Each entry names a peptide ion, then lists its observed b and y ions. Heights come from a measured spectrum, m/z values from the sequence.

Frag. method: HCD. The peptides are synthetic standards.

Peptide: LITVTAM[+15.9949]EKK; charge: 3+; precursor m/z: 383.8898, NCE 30
[147.113 8] "y1";
[227.175 13] "b2";
[275.208 18] "y2";
[276.147 1] "y4(2+)";
[311.665 1] "y5(2+)";
[328.223 2] "b3";
[362.189 11] "y6(2+)";
[404.250 6] "y3";
[411.723 8] "y7(2+)";
[462.247 8] "y8(2+)";
[518.789 1] "y9(2+)";
[551.286 12] "y4";
[622.323 22] "y5";
[723.371 100] "y6";
[822.439 12] "y7";
[923.487 6] "y8"

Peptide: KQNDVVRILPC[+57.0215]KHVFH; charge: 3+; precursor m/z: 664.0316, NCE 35
[156.077 100] "y1";
[303.145 26] "y2";
[402.214 7] "y3";
[420.738 5] "b7(2+)";
[462.729 2] "y7(2+)";
[486.231 3] "b4";
[533.822 2] "b9(2+)";
[539.273 5] "y4";
[752.932 2] "y12(2+)";
[844.475 5] "b14(2+)";
[867.467 7] "y14(2+)";
[918.009 3] "b15(2+)";
[924.451 6] "y7";
[931.496 7] "y15(2+)";
[1066.637 5] "b9"

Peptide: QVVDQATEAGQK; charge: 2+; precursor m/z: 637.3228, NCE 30
[147.113 24] "y1";
[228.134 58] "b2";
[275.171 4] "y2";
[327.203 9] "b3";
[332.193 21] "y3";
[403.230 37] "y4";
[416.712 5] "y8(2+)";
[442.230 12] "b4";
[474.225 7] "y9(2+)";
[532.273 19] "y5";
[633.320 54] "y6";
[704.357 70] "y7";
[832.416 37] "y8";
[871.416 7] "b8";
[947.443 75] "y9";
[1046.511 100] "y10"

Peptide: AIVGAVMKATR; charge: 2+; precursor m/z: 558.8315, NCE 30
[175.119 5] "y1";
[185.128 39] "b2";
[276.167 2] "y2";
[284.197 6] "b3";
[303.673 1] "y5(2+)";
[341.218 5] "b4";
[347.204 6] "y3";
[353.207 4] "y6(2+)";
[388.726 6] "y7(2+)";
[412.255 7] "b5";
[417.237 33] "y8(2+)";
[466.771 100] "y9(2+)";
[475.299 9] "y4";
[511.324 3] "b6";
[523.313 10] "y10(2+)";
[606.339 23] "y5";
[642.364 1] "b7";
[705.408 18] "y6";
[776.445 11] "y7";
[833.466 59] "y8";
[841.496 1] "b9";
[932.535 45] "y9";
[942.544 1] "b10"

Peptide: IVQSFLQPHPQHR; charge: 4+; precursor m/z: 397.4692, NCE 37
[175.119 32] "y1";
[213.160 9] "b2";
[269.148 5] "y4(2+)";
[312.178 8] "y2";
[337.678 10] "y5(2+)";
[341.218 8] "b3";
[386.204 7] "y6(2+)";
[387.209 1] "y9(3+)";
[428.250 3] "b4";
[440.236 6] "y3";
[450.233 1] "y7(2+)";
[537.289 100] "y4";
[575.319 1] "b5";
[674.348 12] "y5";
[771.401 19] "y6";
[899.459 1] "y7"

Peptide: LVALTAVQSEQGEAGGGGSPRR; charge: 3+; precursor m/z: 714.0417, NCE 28
[175.119 3] "y1";
[213.160 27] "b2";
[284.197 28] "b3";
[397.281 4] "b4";
[569.366 4] "b6";
[629.300 3] "y13(2+)";
[672.816 8] "y14(2+)";
[736.845 19] "y15(2+)";
[786.380 25] "y16(2+)";
[814.428 4] "y9";
[821.898 41] "y17(2+)";
[872.422 72] "y18(2+)";
[928.964 25] "y19(2+)";
[964.483 100] "y20(2+)"

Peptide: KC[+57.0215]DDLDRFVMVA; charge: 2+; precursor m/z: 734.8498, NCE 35
[189.123 34] "y2";
[289.133 22] "b2";
[320.164 5] "y3";
[404.160 14] "b3";
[452.203 31] "b7(2+)";
[519.187 14] "b4";
[525.737 40] "b8(2+)";
[575.271 100] "b9(2+)";
[632.271 15] "b5";
[640.792 83] "b10(2+)";
[690.326 21] "b11(2+)";
[722.402 42] "y6";
[747.298 9] "b6";
[837.429 18] "y7";
[903.399 8] "b7";
[950.513 44] "y8";
[1050.467 12] "b8";
[1065.540 37] "y9";
[1149.536 25] "b9";
[1180.567 60] "y10";
[1280.576 24] "b10";
[1340.597 73] "y11"

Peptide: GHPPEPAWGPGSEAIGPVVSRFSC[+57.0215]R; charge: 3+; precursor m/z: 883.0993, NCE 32
[175.119 17] "y1";
[195.088 78] "b2";
[292.140 11] "b3";
[518.236 8] "b5";
[674.861 9] "y12(2+)";
[819.389 92] "b17(2+)";
[859.936 28] "y16(2+)";
[888.446 55] "y17(2+)";
[981.486 23] "y18(2+)";
[1065.531 100] "y20(2+)";
[1130.052 16] "y21(2+)";
[1178.579 47] "y22(2+)";
[1227.105 67] "y23(2+)"

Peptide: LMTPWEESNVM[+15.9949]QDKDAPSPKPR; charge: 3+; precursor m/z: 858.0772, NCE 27
[175.119 7] "y1";
[245.132 42] "b2";
[346.180 24] "b3";
[681.404 12] "y6";
[752.441 12] "y7";
[799.901 6] "y14(2+)";
[843.417 11] "y15(2+)";
[907.939 25] "y16(2+)";
[972.460 32] "y17(2+)";
[1065.500 25] "y18(2+)";
[1114.026 100] "y19(2+)";
[1164.550 28] "y20(2+)"

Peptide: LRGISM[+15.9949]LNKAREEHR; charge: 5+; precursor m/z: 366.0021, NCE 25
[135.600 1] "b2(2+)";
[156.593 1] "y2(2+)";
[164.111 1] "b3(2+)";
[175.119 7] "y1";
[221.114 1] "y3(2+)";
[264.169 2] "b5(2+)";
[266.472 1] "y6(3+)";
[270.192 5] "b2";
[309.170 1] "y7(3+)";
[312.178 5] "y2";
[327.214 10] "b3";
[337.686 1] "b6(2+)";
[347.185 3] "y8(3+)";
[363.686 1] "y5(2+)";
[384.879 10] "y9(3+)";
[399.204 7] "y6(2+)";
[433.891 16] "y10(3+)";
[440.298 8] "b4";
[441.220 1] "y3";
[462.902 100] "y11(3+)";
[500.596 1] "y12(3+)";
[519.604 4] "y13(3+)";
[520.273 18] "y8(2+)";
[527.330 2] "b5";
[570.263 1] "y4";
[576.815 24] "y9(2+)";
[650.333 1] "y10(2+)";
[674.365 1] "b6";
[693.849 1] "y11(2+)"